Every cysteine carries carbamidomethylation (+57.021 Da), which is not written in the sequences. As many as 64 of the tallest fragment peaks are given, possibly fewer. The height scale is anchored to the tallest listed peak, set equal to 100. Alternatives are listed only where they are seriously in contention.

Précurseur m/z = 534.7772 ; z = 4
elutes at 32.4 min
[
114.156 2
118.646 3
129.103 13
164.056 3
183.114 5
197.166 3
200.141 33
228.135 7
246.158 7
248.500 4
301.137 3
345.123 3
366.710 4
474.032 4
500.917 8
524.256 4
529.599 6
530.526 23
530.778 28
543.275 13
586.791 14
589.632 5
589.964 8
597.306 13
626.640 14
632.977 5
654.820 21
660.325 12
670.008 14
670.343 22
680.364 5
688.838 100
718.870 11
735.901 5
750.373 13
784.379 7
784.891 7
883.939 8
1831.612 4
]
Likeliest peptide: KLQAQMKDYQRELEEAR
Estimated probability: 90%
Elemental formula: C90H150N28O30S
Cleavages seen: 7 of 16
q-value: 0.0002
Protein's organism: Homo sapiens
Measured neutral mass: 2135.080 Da
Annotation: 246.16 (y2); 530.53 (precursor-NH3^4+); 530.78 (precursor-NH3^4+ isotope); 589.63 (y14^3+); 589.96 (y14^3+ isotope); 597.31 (y9^2+); 654.82 (y10^2+); 670.01 (y16^3+); 670.34 (y16^3+ isotope); 718.87 (y11^2+); 784.38 (y12^2+); 883.94 (y14^2+)

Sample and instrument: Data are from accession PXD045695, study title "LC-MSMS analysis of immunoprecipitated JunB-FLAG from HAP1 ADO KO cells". The biological material was derived from Homo sapiens. The sample: strain: HAP1; material: cells; genotype: ADO knockout, transfected with JUNB-FLAG plasmid; health: chronic myelogenous leukemia derived cell line; treatment: non-targeting control siRNA; dose: 25 nM siRNA; medium: IMDM; extract: JUNB-FLAG immunoprecipitation (Flag-Trap), Arg-C digest. Acquisition: HCD on Orbitrap Eclipse.